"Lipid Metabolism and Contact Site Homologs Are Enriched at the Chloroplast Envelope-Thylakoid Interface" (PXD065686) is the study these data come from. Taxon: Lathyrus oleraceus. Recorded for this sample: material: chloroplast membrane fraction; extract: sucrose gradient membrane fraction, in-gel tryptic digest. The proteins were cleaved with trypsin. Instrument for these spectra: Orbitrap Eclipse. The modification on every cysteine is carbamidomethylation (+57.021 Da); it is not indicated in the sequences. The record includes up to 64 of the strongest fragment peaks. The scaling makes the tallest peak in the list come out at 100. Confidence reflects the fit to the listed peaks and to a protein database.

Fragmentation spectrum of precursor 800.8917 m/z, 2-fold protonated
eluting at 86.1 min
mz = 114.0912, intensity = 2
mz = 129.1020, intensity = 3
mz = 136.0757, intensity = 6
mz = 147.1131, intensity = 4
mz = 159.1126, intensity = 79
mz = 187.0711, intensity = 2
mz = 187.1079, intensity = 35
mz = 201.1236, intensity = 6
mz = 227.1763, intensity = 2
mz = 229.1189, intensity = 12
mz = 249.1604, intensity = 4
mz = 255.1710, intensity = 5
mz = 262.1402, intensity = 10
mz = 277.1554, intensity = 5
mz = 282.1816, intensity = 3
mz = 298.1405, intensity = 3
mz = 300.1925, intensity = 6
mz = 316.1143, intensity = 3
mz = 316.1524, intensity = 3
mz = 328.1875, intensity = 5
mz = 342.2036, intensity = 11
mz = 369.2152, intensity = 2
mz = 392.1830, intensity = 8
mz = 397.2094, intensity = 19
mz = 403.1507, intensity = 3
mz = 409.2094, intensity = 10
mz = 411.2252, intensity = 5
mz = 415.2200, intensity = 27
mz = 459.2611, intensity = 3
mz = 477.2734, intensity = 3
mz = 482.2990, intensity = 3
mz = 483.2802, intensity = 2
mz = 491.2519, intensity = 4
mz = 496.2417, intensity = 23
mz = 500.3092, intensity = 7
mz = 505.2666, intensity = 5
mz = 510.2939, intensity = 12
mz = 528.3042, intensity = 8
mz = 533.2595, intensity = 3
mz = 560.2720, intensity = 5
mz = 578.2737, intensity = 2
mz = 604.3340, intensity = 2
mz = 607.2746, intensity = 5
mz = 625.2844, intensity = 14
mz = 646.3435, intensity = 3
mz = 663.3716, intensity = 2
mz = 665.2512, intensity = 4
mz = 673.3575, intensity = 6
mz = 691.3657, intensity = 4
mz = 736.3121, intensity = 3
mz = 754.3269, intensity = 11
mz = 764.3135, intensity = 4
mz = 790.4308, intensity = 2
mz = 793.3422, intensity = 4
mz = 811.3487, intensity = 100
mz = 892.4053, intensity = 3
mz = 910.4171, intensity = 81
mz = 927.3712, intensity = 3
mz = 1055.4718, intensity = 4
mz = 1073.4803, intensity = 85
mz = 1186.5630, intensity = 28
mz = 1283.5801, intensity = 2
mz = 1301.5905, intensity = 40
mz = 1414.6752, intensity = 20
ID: SVLDLYVGEESFDK (secure, 99%)
Mods: none | Theoretical neutral mass: 1599.7668 Da | Error: +1.3 ppm | Precursor neutral mass: 1599.769 Da | Order not shown by the fragments: S1-V2
Peak labels: 129.10 -> y1-H2O, 136.08 -> immonium Y, 147.11 -> y1, 159.11 -> a2, 187.07 -> internal GE, 187.11 -> b2, 201.12 -> internal LD-CO, 229.12 -> internal LD, 249.16 -> internal LY-CO, 262.14 -> y2, 277.16 -> internal LY, 282.18 -> b3-H2O, 300.19 -> b3, 316.11 -> internal GEE, 328.19 -> internal VLD, 342.20 -> internal LDL, 392.18 -> y3-NH3, 397.21 -> b4-H2O, 409.21 -> y3, 415.22 -> b4, 491.25 -> internal DLYV, 496.24 -> y4, 500.31 -> a5, 505.27 -> internal LDLY, 510.29 -> b5-H2O, 528.30 -> b5, 607.27 -> y5-H2O, 625.28 -> y5, 663.37 -> a6, 673.36 -> b6-H2O, 691.37 -> b6, 736.31 -> y6-H2O, 754.33 -> y6, 790.43 -> b7, 793.34 -> y7-H2O, 811.35 -> y7, 892.41 -> y8-H2O, 910.42 -> y8, 1055.47 -> y9-H2O, 1073.48 -> y9, 1186.56 -> y10, 1283.58 -> y11-H2O, 1301.59 -> y11, 1414.68 -> y12